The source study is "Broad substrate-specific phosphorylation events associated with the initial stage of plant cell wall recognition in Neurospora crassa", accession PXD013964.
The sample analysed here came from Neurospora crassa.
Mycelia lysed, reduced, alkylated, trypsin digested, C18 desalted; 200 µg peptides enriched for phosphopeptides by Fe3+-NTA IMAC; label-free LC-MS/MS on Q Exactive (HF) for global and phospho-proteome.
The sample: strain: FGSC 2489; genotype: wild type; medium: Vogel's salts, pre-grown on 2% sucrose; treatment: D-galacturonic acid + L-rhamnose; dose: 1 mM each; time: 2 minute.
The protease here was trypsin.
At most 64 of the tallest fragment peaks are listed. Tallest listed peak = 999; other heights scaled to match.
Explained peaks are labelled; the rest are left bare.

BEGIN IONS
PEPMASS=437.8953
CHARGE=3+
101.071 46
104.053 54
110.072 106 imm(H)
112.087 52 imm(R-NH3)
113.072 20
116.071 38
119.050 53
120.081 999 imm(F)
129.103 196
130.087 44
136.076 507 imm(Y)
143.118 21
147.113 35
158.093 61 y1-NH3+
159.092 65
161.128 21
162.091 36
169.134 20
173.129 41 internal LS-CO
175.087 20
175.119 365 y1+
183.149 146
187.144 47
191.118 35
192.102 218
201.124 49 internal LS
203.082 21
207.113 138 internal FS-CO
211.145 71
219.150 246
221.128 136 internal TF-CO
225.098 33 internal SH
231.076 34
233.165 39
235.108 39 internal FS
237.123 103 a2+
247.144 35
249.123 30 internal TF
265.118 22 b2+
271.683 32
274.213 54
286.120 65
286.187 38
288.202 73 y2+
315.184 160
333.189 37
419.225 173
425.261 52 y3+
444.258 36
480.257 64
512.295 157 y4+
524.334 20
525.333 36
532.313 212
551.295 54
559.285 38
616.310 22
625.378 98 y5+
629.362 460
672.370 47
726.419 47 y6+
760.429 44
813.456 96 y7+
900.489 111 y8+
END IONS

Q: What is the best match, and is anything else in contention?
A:
#1 YTFSSTLSHLR [99%]

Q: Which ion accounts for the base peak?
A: mz=120.081; ion=imm(F); description=the immonium ion of phenylalanine

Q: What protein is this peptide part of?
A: DNA-directed RNA polymerase subunit beta (NCU05120, Q7RYF4), residues 539 to 549.

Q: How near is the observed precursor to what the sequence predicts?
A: With a calculated m/z of 437.8946, the error comes to +1.7 ppm.